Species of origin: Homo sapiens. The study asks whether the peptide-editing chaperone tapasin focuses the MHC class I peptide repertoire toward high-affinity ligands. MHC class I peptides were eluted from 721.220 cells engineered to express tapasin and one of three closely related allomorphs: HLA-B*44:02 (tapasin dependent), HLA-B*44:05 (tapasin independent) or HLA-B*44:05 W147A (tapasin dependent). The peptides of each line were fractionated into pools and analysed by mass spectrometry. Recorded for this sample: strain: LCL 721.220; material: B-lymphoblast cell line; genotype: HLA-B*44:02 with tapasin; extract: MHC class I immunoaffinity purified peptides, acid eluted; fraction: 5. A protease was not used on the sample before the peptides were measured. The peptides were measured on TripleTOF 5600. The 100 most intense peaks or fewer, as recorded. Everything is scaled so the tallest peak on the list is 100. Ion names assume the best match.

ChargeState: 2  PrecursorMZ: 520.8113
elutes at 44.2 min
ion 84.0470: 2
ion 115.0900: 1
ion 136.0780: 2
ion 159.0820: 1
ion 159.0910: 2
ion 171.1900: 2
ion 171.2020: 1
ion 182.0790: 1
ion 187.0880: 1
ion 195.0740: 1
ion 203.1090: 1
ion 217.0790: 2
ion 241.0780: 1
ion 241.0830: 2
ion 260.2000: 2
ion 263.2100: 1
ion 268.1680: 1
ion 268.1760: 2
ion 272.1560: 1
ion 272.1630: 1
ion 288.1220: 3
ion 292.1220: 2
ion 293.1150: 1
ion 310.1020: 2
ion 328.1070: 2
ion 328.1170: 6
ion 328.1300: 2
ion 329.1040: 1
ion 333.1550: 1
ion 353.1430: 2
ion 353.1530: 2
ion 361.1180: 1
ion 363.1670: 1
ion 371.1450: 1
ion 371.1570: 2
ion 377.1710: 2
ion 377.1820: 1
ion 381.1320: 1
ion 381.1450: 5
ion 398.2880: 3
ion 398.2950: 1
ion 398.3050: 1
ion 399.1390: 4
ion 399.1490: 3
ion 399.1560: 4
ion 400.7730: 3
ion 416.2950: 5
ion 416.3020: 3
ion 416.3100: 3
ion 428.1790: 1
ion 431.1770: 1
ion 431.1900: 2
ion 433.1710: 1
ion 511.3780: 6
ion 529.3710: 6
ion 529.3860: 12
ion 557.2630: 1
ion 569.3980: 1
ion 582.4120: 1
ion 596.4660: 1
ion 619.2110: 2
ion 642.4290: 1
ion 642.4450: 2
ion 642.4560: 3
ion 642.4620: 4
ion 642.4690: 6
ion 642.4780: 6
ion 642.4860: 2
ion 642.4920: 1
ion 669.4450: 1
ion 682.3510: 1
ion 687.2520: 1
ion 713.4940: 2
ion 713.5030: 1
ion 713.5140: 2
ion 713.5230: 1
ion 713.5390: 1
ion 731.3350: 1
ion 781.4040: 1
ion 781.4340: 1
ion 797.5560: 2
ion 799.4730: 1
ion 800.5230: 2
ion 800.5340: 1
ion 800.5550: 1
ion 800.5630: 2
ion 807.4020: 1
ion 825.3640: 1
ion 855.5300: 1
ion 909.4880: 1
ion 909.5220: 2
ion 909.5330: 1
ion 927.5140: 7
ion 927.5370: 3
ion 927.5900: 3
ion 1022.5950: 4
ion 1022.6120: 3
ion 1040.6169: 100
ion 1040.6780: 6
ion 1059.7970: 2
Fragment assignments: 260.2000 y2; 416.2950 y3; 529.3860 y4; 642.4690 y5; 713.4940 y6; 800.5340 y7; 400.7730 y7++; 241.0830 b2; 328.1170 b3; 399.1490 b4; 781.4340 b7; 909.5220 b8; 398.2880 y3-H2O; 310.1020 b3-H2O; 381.1450 b4-H2O; 371.1570 a4; 1040.6169 p
Shortlist:
1. [Gln->pyro-Glu]-QESALIRKL (99%)
Modified residues: cyclisation to pyroglutamate on the N-terminus; Molecular formula: C46H81N13O14; Mass error: +5.2 ppm; Intensity explained: 51%; Cleavages seen: 7 of 8; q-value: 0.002; Source protein: Heat shock protein 75 kDa, mitochondrial (TRAP1, Q12931); Location: 406-414; Measured neutral mass: 1039.608 Da